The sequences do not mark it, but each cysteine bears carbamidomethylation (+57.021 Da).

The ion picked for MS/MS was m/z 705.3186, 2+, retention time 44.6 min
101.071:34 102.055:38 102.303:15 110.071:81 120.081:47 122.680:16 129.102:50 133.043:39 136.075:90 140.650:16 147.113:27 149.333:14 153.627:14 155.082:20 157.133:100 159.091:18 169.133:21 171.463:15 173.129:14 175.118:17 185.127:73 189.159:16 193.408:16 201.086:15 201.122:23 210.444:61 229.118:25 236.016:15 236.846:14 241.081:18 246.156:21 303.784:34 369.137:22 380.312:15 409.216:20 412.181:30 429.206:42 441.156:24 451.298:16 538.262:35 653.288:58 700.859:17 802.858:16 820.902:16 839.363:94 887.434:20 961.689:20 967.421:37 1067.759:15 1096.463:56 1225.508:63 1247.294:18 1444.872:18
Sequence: ALEEQWDEYAR, almost certain
Molecular formula: C62H88N16O22 | Bonds covered: 9 of 10 | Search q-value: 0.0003 | Protein: Protein LONG AFTER FAR-RED 3-like (LOC116297822, A0A6P8I2F3) | Protein positions: 215-225 | Observed mass: 1408.623 Da
Identified fragments: imm(Q) (101.07), imm(E) (102.06), imm(Y) (136.08), a2 (157.13), imm(W) (159.09), y1 (175.12), b2 (185.13), y2 (246.16), y3 (409.22), y4 (538.26), y5 (653.29), y6 (839.36), y7 (967.42), y8 (1096.46), y9 (1225.51)

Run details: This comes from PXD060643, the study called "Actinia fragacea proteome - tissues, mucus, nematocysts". The sample under study is from Actinia fragacea. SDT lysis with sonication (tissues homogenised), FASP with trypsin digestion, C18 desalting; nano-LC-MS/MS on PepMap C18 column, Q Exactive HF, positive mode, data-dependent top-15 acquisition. Conditions of this sample: extract: SDT buffer protein extract, trypsin digest. The digestion used trypsin. Setup: Q Exactive HF, HCD.